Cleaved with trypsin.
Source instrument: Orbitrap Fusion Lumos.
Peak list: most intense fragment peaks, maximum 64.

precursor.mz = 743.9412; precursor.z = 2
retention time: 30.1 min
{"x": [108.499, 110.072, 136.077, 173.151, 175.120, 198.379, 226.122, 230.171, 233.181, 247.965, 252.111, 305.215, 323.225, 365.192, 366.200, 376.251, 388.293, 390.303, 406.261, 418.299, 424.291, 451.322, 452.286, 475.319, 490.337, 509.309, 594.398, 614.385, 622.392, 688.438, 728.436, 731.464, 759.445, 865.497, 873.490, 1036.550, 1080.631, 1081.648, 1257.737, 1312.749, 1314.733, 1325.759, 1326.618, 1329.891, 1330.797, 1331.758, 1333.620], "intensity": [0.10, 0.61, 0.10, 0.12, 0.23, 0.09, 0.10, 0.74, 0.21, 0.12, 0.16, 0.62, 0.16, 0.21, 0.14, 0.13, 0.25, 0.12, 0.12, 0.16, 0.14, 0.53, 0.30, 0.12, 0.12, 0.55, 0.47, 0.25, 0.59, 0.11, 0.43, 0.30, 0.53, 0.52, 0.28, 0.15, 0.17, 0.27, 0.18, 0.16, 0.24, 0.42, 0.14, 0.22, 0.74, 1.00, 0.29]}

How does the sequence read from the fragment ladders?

The precursor m/z of 743.9412 at charge 2+ translates to a neutral mass of 1485.868 Da.

Take water plus a proton (19.018) as the start and read the y series from the C-terminus:
y1 451.322: +432.304 = K(+304.21)
y2 614.385: +163.063 = Y
y3 728.436: +114.051 = N
y4 865.497: +137.061 = H
Spacing between the final y ion and MH+: 621.38 = a gap (residues unknown)

b series read N-terminus first; origin at a proton (1.007):
b1 452.286: +451.279 = F with the terminal +304.21
b2 509.309: +57.023 = G
b3 622.392: +113.083 = L/I
b4 759.445: +137.053 = H
b5 873.490: +114.045 = N
b6 1036.550: +163.060 = Y
MH+ minus water minus the last b ion: 432.31 = K(+304.21)

The matched peptide is (tmtpro)-FGIHNYK(tmtpro), calculated mass 1485.859 Da. The steps do not tell L from I, so the letters chosen there are not shown by the ladders.

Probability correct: 99%
Matched peaks: 110.072: imm(H), 136.077: imm(Y), 305.215: cleaved tag, 424.291: a1, 451.322: y1, 452.286: b1, 509.309: b2, 594.398: a3, 614.385: y2, 622.392: b3, 728.436: y3, 759.445: b4, 865.497: y4, 873.490: b5, 1036.550: b6